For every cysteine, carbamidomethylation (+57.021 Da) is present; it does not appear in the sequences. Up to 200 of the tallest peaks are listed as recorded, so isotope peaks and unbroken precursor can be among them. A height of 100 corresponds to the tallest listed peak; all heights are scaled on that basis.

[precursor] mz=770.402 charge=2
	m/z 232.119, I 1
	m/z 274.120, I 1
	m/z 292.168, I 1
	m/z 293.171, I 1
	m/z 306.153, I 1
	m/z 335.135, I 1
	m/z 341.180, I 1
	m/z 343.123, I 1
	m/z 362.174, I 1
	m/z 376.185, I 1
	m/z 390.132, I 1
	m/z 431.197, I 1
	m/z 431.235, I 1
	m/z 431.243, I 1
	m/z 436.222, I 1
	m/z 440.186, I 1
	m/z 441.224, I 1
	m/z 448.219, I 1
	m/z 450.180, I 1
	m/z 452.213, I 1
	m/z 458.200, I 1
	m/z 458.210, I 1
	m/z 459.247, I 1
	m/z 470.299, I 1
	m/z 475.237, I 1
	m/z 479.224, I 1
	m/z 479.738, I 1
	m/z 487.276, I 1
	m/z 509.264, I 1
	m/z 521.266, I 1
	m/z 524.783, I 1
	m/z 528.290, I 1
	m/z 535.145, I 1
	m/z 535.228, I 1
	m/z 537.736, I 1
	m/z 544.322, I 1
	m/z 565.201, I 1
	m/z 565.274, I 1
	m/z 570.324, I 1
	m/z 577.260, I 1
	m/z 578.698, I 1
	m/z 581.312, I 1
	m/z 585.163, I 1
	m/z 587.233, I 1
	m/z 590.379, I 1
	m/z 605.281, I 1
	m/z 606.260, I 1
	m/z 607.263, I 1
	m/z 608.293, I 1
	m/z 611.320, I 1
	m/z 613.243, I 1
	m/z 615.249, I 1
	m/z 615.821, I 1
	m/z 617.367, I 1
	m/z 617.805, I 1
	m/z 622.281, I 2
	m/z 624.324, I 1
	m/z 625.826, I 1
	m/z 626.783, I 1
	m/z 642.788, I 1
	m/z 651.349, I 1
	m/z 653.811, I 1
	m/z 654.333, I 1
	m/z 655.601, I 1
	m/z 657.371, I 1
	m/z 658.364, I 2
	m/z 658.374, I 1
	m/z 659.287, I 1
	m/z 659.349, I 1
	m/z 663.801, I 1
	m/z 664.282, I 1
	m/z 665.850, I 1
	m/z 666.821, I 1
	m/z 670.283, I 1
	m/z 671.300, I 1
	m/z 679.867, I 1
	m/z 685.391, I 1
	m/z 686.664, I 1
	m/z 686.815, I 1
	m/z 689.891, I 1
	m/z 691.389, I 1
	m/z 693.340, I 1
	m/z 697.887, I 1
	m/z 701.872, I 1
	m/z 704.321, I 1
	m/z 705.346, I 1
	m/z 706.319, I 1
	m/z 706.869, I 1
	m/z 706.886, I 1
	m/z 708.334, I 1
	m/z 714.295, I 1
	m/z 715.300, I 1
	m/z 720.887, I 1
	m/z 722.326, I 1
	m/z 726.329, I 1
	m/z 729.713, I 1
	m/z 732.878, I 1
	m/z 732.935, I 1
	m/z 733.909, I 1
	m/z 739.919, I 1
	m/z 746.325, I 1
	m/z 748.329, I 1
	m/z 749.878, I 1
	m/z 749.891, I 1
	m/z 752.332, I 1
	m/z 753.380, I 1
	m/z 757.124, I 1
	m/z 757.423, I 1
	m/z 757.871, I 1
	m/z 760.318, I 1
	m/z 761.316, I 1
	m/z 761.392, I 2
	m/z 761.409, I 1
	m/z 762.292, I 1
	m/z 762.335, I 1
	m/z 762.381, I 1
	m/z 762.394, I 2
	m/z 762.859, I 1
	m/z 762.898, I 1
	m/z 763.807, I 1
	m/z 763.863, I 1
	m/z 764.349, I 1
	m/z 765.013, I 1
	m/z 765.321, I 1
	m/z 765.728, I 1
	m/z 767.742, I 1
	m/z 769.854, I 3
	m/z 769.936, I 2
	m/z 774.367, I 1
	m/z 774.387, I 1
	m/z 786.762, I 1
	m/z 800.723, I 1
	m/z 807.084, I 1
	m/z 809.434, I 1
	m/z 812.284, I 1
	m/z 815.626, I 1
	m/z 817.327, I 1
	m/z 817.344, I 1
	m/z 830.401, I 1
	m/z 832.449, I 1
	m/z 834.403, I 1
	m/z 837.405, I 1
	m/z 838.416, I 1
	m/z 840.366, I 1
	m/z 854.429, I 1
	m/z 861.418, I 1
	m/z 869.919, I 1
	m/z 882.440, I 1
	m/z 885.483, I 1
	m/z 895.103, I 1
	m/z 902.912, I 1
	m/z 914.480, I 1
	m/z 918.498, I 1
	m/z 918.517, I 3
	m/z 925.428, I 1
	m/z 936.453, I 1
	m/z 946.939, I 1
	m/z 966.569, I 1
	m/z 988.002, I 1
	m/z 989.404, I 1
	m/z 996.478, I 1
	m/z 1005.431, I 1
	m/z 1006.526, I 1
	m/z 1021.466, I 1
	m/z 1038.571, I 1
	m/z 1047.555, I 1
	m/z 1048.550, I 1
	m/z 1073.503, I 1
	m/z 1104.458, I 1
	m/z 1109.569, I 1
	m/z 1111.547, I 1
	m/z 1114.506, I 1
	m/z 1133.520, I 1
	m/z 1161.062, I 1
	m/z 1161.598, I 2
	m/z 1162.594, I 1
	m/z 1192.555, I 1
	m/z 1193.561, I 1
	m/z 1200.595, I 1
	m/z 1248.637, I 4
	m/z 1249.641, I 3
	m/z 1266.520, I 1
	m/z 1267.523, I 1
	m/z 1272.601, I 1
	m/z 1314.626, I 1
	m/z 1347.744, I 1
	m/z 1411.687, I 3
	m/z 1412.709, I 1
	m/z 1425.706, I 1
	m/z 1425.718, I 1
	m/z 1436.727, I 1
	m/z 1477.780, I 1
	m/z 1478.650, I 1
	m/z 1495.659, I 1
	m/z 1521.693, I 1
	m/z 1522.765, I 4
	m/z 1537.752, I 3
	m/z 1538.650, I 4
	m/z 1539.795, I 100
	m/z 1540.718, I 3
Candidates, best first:
1. KYSNEFLNIGAGAR, 0.90
Molecular formula: C68H106N20O21; Matched intensity: 58%; Bonds covered: 8 of 13; Protein's organism: Chryseobacterium nematophagum
Peak annotations: [(292.168, "b2+"), (362.174, "b3-NH3+"), (431.235, "y5+"), (475.237, "b4-H2O+"), (544.322, "y6+"), (581.312, "y11++"), (615.821, "y12-H2O++"), (622.281, "b5+"), (658.364, "y7+"), (752.332, "b6-NH3+"), (761.392, "precursor-H2O++"), (882.440, "b7+"), (918.517, "y9+"), (996.478, "b8+"), (1047.555, "y10+"), (1048.550, "y10+ iso1"), (1109.569, "b9+"), (1161.598, "y11+"), (1162.594, "y11+ iso1"), (1248.637, "y12+"), (1249.641, "y12+ iso1"), (1411.687, "y13+"), (1539.795, "precursor+")]

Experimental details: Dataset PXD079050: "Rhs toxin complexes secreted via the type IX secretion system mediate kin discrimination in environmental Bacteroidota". Biological source: Chryseobacterium nematophagum. Experimental condition: material: culture supernatant (secreted proteins); time: overnight culture; extract: TCA precipitation. The proteins had been digested by trypsin. Acquisition instrument: timsTOF HT.